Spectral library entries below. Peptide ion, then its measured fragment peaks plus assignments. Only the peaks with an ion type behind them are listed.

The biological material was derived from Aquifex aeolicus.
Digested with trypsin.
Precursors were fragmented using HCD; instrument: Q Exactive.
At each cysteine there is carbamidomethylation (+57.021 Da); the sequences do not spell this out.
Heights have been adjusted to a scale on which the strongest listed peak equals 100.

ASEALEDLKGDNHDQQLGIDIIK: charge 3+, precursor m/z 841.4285
159.076 46 b2
185.129 12 int. AL
199.071 15 int. SE-H2O
201.087 24 int. EA
217.082 11 int. SE
260.197 51 y2
270.108 86 b3-H2O
288.119 100 b3
341.146 24 b4-H2O
358.161 16 int. LED
359.156 100 b4
373.281 43 y3
399.225 14 int. LGID
444.245 25 a5
454.230 19 b5-H2O
472.240 28 b5
488.308 32 y4
601.284 12 b6
640.358 15 y11 2+
658.412 57 y6
697.377 34 y12 2+
716.309 22 b7
745.725 31 y20 3+
748.337 22 b14 2+
771.500 37 y7
783.400 66 y14 2+
788.740 22 y21 3+
817.750 23 y22 3+
829.393 12 b8
835.427 18 precursor-H2O 3+
835.758 39 precursor-NH3 3+
847.446 41 y15 2+
876.394 25 b16 2+
882.538 13 y8-NH3
899.554 15 y8
903.990 42 y16 2+
932.941 25 b17 2+
952.982 25 y17-NH3 2+
961.499 68 y17 2+
1017.018 26 y18-H2O 2+
1017.517 36 y18-NH3 2+
1026.026 98 y18 2+
1027.624 30 y9
1066.991 17 b20-NH3 2+
1074.054 13 y19-NH3 2+
1075.505 79 b20 2+
1082.567 70 y19 2+
1109.568 13 y20-NH3 2+
1118.081 53 y20 2+
1129.535 27 b11
1132.044 16 b21 2+
1132.546 24 b21 2+ 13C
1142.641 39 y10
1182.604 17 y21 2+
1565.797 25 y14
Confidence: very high

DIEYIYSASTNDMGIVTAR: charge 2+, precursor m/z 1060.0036
175.119 11 y1
201.123 29 a2
213.159 4 int. IV
229.118 47 b2
246.155 6 y2
249.159 13 int. YI-CO
277.155 10 int. YI
293.113 12 int. EY
347.203 24 y3
358.160 94 b3
388.188 4 int. IEY-H2O
406.198 11 int. IEY
446.269 26 y4
493.227 8 a4
503.209 5 b4-H2O
521.223 64 b4
606.313 5 a5
616.379 16 y6
634.309 18 b5
747.418 24 y7
797.375 4 b6
862.435 10 y8
976.483 16 y9
1077.531 26 y10
1164.563 65 y11
1235.607 37 y12
1304.618 6 y13-H2O
1305.599 8 y13-NH3
1322.638 73 y13
1467.682 10 y14-H2O
1485.701 100 y14
1598.765 24 y15
1761.849 5 y16
Confidence: very high